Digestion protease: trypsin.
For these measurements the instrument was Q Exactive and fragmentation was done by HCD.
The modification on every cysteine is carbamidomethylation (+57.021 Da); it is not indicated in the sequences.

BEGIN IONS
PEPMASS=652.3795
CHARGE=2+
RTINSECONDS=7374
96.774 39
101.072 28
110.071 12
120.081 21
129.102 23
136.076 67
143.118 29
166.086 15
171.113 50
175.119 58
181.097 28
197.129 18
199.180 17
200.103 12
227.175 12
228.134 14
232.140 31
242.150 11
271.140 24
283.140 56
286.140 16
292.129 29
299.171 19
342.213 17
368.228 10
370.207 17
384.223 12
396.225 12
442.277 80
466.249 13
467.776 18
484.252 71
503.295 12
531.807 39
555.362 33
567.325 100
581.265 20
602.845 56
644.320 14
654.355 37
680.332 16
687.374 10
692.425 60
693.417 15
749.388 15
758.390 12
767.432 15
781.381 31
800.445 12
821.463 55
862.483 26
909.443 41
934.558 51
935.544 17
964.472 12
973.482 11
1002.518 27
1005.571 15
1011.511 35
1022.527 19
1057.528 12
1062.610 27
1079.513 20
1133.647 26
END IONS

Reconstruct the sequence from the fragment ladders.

The neutral mass is 1302.744 Da for the 2+ precursor at m/z 652.3795.

y ions in order from the C-terminus, measured from water plus a proton (19.018):
y1 175.119: +156.101 = R
y ion 442.277: +267.158 = a stretch of undetermined residues
y ion 555.362: +113.085 = L/I
y ion 692.425: +137.063 = H
y ion 821.463: +129.038 = E
y ion 934.558: +113.095 = L/I
y ion 1062.610: +128.052 = a gap that fits Q, or A + G (order open)
y ion 1133.647: +71.037 = A
The whole peptide (MH+) lies 170.10 above the last y ion, matching a gap that fits A + V, or G + L/I (order open)

b series read N-terminus first; origin at a proton (1.007):
b2 171.113: +170.106 = a gap that fits A + V, or G + L/I (order open)
b3 242.150: +71.037 = A
b4 299.171: +57.021 = G
b5 370.207: +71.036 = A
b ion 749.388: +379.181 = a stretch of undetermined residues
b ion 862.483: +113.095 = L/I

Sequence with mass gaps: [170.106]AGALEHL[267.158]R. Mass does not tell L from I, so L stands for either.

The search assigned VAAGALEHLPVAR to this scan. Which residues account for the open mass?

- VA: calculated 170.106, observed 170.106
- PVA: calculated 267.158, observed 267.158
Peptide mass: 1302.741 Da (calculated).

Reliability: very high
Matched peaks: 175.12 = y1, 442.28 = y4, 555.36 = y5, 692.43 = y6, 821.46 = y7, 934.56 = y8, 467.78 = y8 2+, 1005.57 = y9, 503.30 = y9 2+, 1062.61 = y10, 531.81 = y10 2+, 1133.65 = y11, 567.33 = y11 2+, 602.85 = y12 2+, 171.11 = b2, 242.15 = b3, 299.17 = b4, 370.21 = b5, 749.39 = b8, 862.48 = b9, 143.12 = a2, 342.21 = a5, 197.13 = PV internal, 200.10 = AAG internal, 271.14 = AAGA internal, 110.07 = Imm-H